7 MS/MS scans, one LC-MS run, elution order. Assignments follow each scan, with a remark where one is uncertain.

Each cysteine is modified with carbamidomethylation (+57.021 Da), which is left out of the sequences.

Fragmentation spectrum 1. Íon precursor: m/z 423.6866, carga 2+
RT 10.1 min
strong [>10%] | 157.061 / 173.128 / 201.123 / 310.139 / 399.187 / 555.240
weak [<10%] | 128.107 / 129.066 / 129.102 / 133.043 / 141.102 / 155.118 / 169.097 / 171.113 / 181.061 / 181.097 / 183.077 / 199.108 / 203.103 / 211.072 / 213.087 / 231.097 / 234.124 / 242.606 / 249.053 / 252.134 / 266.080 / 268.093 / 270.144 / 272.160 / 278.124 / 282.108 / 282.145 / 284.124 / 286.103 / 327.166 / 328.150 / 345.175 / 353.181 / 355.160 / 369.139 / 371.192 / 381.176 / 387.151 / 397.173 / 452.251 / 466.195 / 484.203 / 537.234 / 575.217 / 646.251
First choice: not identified

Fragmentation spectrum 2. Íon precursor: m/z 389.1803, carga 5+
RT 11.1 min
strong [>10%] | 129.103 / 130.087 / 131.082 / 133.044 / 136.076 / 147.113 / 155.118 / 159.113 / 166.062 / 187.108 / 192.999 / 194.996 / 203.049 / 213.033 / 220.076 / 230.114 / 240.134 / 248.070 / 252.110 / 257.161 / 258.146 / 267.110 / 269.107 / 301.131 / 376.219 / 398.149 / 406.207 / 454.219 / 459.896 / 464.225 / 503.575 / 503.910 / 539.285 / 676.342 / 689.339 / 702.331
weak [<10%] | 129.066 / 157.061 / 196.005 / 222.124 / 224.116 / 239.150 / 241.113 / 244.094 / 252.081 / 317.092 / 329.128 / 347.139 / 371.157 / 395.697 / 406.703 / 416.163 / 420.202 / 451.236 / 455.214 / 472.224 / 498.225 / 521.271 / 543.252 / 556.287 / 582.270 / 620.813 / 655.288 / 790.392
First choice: SCSVMHEALHNHYTQK
Estimated probability: 99%
Mods: only the fixed ones
Labelled peaks: {"129.103": "y1-H2O", "130.087": "y1-NH3", "133.044": "Imm-C(cam)", "136.076": "Imm-Y", "147.113": "y1", "220.076": "a2", "248.070": "b2", "257.161": "y2-H2O", "258.146": "y2-NH3", "317.092": "b3-H2O", "329.128": "int CSV-H2O", "347.139": "int CSV", "376.219": "y3", "395.697": "y6++", "398.149": "int MHE", "416.163": "b7++", "455.214": "y7-H2O++", "459.896": "y11+++", "464.225": "y7++", "503.575": "y12+++", "503.910": "y12+++ 13C", "521.271": "y4-H2O", "539.285": "y4", "556.287": "y9++", "620.813": "y10++", "676.342": "y5", "689.339": "y11++", "790.392": "y6"}

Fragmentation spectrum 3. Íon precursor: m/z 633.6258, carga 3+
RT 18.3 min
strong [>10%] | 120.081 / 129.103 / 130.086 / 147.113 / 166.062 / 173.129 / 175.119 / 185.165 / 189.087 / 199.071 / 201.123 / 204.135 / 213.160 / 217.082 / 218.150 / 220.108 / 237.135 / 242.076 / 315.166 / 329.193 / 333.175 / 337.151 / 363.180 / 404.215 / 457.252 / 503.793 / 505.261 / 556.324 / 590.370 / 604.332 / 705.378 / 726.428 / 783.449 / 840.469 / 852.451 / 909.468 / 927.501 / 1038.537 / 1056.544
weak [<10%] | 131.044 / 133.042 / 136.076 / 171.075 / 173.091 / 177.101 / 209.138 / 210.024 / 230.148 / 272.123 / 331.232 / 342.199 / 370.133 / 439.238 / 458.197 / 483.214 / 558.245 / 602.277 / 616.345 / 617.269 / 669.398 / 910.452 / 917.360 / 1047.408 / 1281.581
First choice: SEETK(+43.01)ENEGFTVTAEGK
Estimated probability: 60%
Competing matches: (+43.01)-SEETKENEGFTVTAEGK, probability 30%; another sequence or form, probability 10%
Localization is not certain.
Labelled peaks (top candidate): {"120.081": "Imm-F", "129.103": "y1-H2O", "130.086": "y1-NH3", "147.113": "y1", "189.087": "a2", "199.071": "b2-H2O", "204.135": "y2", "217.082": "b2", "315.166": "y3-H2O", "333.175": "y3", "404.215": "y4", "505.261": "y5", "604.332": "y6", "705.378": "y7", "852.451": "y8", "909.468": "y9"}

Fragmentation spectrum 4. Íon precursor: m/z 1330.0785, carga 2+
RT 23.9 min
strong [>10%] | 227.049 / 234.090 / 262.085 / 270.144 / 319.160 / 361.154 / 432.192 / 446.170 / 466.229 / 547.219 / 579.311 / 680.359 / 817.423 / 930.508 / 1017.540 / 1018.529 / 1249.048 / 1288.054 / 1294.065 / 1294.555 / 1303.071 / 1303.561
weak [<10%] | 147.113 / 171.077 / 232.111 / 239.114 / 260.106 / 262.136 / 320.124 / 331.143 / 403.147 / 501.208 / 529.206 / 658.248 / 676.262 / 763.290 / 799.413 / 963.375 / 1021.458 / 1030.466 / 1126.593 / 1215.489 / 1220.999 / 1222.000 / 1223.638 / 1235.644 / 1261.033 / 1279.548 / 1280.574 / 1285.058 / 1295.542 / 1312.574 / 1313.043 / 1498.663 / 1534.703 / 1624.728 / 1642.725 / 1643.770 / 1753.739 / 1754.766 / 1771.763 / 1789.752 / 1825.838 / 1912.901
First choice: TCVADESAENCDK(+162.05)SLHTLFGDK
Estimated probability: 90%
Mods: a hexose on K13
Labelled peaks: {"147.113": "y1", "232.111": "int CV-CO", "234.090": "a2", "239.114": "int HT", "260.106": "int CV", "262.085": "b2", "262.136": "y2", "319.160": "y3", "320.124": "int FGD", "331.143": "int CVA", "361.154": "b3", "403.147": "int ADES", "432.192": "b4", "446.170": "int CVAD", "466.229": "y4", "529.206": "b5-H2O", "547.219": "b5", "579.311": "y5", "658.248": "b6-H2O", "676.262": "b6", "680.359": "y6", "763.290": "b7", "799.413": "y7-H2O", "817.423": "y7", "930.508": "y8", "963.375": "b9", "1017.540": "y9", "1279.548": "y21++", "1825.838": "y14"}

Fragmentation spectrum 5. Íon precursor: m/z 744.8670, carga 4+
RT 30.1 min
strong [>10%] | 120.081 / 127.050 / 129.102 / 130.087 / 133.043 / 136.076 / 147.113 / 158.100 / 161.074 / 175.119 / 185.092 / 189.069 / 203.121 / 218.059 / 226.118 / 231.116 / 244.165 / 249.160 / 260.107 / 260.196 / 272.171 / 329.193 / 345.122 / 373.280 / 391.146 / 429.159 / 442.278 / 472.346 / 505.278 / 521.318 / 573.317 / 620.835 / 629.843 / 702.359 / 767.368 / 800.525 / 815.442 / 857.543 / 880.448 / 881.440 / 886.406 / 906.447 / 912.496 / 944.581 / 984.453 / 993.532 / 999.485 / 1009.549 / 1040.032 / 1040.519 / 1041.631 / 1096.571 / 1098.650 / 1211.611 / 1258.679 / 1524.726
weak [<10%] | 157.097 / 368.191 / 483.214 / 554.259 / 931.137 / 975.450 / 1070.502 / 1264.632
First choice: GMAD(-18.01)QDGLKPTIDKPSEDSPPLEMLGPR
Estimated probability: 25%
Competing matches: GMADQD(-18.01)GLKPTIDKPSEDSPPLEMLGPR, probability 25%; GMADQDGLKPTID(-18.01)KPSEDSPPLEMLGPR, probability 15%; GMADQDGLKPT(-18.01)IDKPSEDSPPLEMLGPR, probability 10%; another sequence or form, probability 25%
Localization is not certain.
Labelled peaks (top candidate): {"161.074": "a2", "175.119": "y1", "189.069": "b2", "260.107": "b3", "272.171": "y2", "329.193": "y3", "429.159": "int PSED", "442.278": "y4", "505.278": "y9++", "573.317": "y5", "702.359": "y6", "815.442": "y7", "906.447": "y25+++", "912.496": "y8", "975.450": "b19-H2O++", "984.453": "b19++", "1009.549": "y9", "1040.032": "y19++", "1096.571": "y10", "1211.611": "y11", "1524.726": "y14"}

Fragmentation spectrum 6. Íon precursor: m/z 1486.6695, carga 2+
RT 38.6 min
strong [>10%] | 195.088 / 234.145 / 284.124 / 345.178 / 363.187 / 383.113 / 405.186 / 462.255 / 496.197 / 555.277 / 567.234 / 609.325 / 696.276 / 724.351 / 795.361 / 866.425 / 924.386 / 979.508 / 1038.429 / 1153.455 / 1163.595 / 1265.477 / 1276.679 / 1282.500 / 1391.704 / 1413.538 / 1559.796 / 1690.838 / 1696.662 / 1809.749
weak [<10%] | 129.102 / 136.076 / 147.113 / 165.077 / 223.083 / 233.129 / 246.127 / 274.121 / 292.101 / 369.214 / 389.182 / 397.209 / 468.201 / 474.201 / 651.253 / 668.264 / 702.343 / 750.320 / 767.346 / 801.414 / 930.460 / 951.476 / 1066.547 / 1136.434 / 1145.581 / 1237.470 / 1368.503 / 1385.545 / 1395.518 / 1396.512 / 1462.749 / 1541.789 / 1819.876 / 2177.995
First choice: S(-18.01)H(+15.99)CIAEVENDEMPADLPSLAADFVESK
Estimated probability: 90%
Mods: dehydration on S1 and oxidation on H2
Labelled peaks: {"129.102": "y1-H2O", "147.113": "y1", "195.088": "a2", "223.083": "b2", "234.145": "y2", "246.127": "int CI-CO", "274.121": "int CI", "284.124": "int PAD", "345.178": "y3-H2O", "363.187": "y3", "369.214": "int PSLA", "383.113": "b3", "397.209": "int PADL", "462.255": "y4", "468.201": "a4", "474.201": "int CIAE", "496.197": "b4", "555.277": "int PSLAAD", "567.234": "b5", "609.325": "y5", "696.276": "b6", "724.351": "y6", "866.425": "y8", "924.386": "b8", "979.508": "y9", "1038.429": "b9", "1066.547": "y10", "1136.434": "b10-NH3", "1145.581": "y11-H2O", "1153.455": "b10", "1163.595": "y11", "1265.477": "b11-NH3", "1276.679": "y12", "1282.500": "b11", "1385.545": "a12", "1391.704": "y13", "1395.518": "b12-H2O", "1396.512": "b12-NH3", "1413.538": "b12", "1462.749": "y14", "1541.789": "y15-H2O", "1559.796": "y15", "1690.838": "y16", "1696.662": "b15", "1809.749": "b16", "1819.876": "y17", "2177.995": "y20"}

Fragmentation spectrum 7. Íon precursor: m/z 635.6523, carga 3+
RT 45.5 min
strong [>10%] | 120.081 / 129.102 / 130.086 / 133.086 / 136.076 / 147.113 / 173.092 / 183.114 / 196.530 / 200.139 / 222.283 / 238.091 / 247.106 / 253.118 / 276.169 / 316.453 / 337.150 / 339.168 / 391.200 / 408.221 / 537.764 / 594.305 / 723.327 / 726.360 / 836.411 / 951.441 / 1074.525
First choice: EPQVYTLPPSREEMTK
Estimated probability: 90%
Mods: none
Labelled peaks: {"129.102": "y1-H2O", "130.086": "y1-NH3", "136.076": "Imm-Y", "147.113": "y1", "337.150": "b3-H2O", "391.200": "int QVY", "537.764": "y9++", "594.305": "y10++", "726.360": "y12++", "1074.525": "y9"}

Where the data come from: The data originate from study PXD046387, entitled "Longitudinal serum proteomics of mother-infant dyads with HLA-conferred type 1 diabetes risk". The biological material was derived from Homo sapiens. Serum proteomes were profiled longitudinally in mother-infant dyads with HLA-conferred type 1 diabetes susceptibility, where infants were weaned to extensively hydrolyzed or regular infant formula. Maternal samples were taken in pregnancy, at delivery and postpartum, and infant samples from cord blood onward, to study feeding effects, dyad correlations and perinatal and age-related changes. Sample details: material: cord blood serum; clinical group: HLA-conferred type 1 diabetes risk; time: birth. The proteins underwent trypsin digestion. Fragment spectra were generated by HCD and measured on Q Exactive HF.